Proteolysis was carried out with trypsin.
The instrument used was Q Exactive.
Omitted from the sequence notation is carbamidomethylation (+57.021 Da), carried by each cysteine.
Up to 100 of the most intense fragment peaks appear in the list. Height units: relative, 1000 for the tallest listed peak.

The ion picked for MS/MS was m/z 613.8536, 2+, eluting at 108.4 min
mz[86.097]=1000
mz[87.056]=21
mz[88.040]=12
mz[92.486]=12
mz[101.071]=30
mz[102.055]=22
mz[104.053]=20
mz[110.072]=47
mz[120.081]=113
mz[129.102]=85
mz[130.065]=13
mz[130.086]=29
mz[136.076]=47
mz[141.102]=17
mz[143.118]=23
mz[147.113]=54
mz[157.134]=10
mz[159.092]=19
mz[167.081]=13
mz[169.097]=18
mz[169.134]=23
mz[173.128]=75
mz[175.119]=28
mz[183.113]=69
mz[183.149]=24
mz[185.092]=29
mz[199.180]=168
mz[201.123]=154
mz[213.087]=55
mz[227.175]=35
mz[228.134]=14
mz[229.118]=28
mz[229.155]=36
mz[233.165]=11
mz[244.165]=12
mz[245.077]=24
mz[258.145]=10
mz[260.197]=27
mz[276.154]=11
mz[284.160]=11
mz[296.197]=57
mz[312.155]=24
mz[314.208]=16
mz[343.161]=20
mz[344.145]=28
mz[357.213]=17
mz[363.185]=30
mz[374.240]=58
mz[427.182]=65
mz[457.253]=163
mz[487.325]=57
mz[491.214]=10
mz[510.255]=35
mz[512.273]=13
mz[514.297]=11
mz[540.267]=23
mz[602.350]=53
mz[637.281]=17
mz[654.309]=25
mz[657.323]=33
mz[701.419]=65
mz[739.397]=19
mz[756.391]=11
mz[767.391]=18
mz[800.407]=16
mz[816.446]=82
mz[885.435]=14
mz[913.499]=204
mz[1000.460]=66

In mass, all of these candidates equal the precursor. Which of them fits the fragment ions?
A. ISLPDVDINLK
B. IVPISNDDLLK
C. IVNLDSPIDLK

Option A: ISLPDVDINLK. Matched ions (b and y): 11 for A, 3 for B and 3 for C.

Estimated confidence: 99%
Ions assigned: y1 (147.113); y2 (260.197); y3 (374.240); y4 (487.325); y5 (602.350); y6 (701.419); y7 (816.446); y8 (913.499); y8 2+ (457.253); b2 (201.123); b3 (314.208); y1-H2O (129.102); y1-NH3 (130.086); y3-NH3 (357.213); b2-H2O (183.113); b3-H2O (296.197); a2 (173.128); int. PD-CO (185.092); int. PD (213.087); int. IN (228.134); int. DI (229.118); int. PDV (312.155); int. DIN (343.161); int. PDVD (427.182); int. PDVDI (540.267); int. PDVDIN (654.309); immonium L/I (86.097); immonium N (87.056); immonium D (88.040)
Probable second peptide in the scan: LLDEVFFSEK, 2+, precursor 613.82. Ions: b2 (227.175); y2 (276.154); y3 (363.185); y4 (510.255); y5 (657.323); y6 (756.391); y7 (885.435); y8 (1000.460)